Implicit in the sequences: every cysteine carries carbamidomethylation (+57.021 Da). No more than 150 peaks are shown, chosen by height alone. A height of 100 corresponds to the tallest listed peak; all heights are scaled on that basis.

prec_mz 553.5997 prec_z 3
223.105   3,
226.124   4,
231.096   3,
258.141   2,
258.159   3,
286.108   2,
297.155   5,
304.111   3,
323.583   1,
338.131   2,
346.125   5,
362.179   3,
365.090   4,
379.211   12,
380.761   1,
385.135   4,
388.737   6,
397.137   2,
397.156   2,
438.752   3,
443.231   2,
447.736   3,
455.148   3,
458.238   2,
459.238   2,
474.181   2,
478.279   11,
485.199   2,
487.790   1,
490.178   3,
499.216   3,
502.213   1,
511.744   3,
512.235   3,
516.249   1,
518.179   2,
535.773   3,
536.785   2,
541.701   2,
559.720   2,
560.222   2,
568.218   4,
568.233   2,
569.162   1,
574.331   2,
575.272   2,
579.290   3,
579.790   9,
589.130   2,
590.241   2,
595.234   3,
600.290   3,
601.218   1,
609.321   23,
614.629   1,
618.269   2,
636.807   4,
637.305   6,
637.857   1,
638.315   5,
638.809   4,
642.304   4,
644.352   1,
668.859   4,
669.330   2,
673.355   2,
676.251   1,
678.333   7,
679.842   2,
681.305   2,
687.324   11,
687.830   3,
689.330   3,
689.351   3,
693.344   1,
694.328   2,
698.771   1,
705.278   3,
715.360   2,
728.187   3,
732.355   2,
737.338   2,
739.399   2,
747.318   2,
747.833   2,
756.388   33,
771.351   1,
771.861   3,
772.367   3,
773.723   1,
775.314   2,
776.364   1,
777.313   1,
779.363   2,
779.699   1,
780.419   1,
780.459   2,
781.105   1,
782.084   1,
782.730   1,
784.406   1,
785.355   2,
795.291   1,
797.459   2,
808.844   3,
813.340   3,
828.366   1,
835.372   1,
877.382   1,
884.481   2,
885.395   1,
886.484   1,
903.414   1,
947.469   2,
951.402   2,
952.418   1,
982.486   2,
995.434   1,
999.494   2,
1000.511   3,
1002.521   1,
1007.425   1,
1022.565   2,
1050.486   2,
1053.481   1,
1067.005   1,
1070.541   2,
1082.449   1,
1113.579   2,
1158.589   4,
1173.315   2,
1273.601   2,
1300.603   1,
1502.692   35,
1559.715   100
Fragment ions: y14 at 1559.715, y13 at 1502.692, y6 at 756.388, y5 at 609.321, y3 at 379.211, y12^2+ at 687.324, y4 at 478.279, y12-H2O^2+ at 678.333, y11^2+ 13C at 637.305, internal-ETD at 346.125, y11^2+ at 636.807, y9^2+ at 535.773, y12^2+ 13C at 687.830, y3-NH3 at 362.179, y14-NH3^2+ at 771.861, internal-ET at 231.096, y14-NH3^2+ 13C at 772.367, internal-TDS at 304.111, y10^2+ at 579.290, y8 at 999.494, y9 at 1070.541, a3 at 258.141, a8 at 747.318, b10 at 1050.486, y7 at 884.481, y8-NH3 at 982.486, b8 at 775.314, b5 at 502.213, b9 at 903.414, b9-H2O at 885.395, y14-H2O^2+ at 771.351
Matches: {"VGETDSADKFMVFGR": 0.99}
PTMs: none
Precursor error: +0.2 ppm
Share of listed intensity explained: 57%
Cleavages seen: 12 of 14
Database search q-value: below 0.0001
Protein's organism: Flavobacterium johnsoniae
Precursor neutral mass: 1657.777 Da
Residues whose order the peaks leave open: F13-R15

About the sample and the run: The sample was obtained from Flavobacterium johnsoniae. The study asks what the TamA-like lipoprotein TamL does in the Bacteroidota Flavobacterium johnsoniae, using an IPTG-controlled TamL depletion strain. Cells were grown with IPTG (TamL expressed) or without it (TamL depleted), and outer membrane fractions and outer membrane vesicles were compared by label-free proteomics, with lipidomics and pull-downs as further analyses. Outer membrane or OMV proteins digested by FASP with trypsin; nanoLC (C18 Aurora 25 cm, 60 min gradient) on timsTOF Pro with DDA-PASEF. The protease used was trypsin. Note that the instrument was timsTOF Pro.